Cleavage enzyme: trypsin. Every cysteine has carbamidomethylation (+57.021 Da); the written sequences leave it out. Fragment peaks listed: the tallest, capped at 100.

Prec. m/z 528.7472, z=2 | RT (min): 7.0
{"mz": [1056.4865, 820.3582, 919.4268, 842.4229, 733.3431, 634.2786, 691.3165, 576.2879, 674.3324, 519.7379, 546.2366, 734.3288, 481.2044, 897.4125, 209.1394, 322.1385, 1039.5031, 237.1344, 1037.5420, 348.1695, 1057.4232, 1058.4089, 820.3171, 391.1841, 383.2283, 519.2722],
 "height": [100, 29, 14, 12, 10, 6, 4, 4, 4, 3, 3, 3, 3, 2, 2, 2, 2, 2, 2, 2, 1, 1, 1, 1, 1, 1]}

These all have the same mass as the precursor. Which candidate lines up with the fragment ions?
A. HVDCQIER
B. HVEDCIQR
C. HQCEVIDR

Selected: B, HVEDCIQR. How many b and y ions match? 3 for A, 6 for B and 1 for C.

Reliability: 0.99
Peak identities: a2 at 209.1394, b2 at 237.1344, b3-H2O at 348.1695, b4 at 481.2044, parent-H2O(2+) at 519.7379, y4 at 576.2879, y5 at 691.3165, y6 at 820.3582, y7 at 919.4268, parent at 1056.4865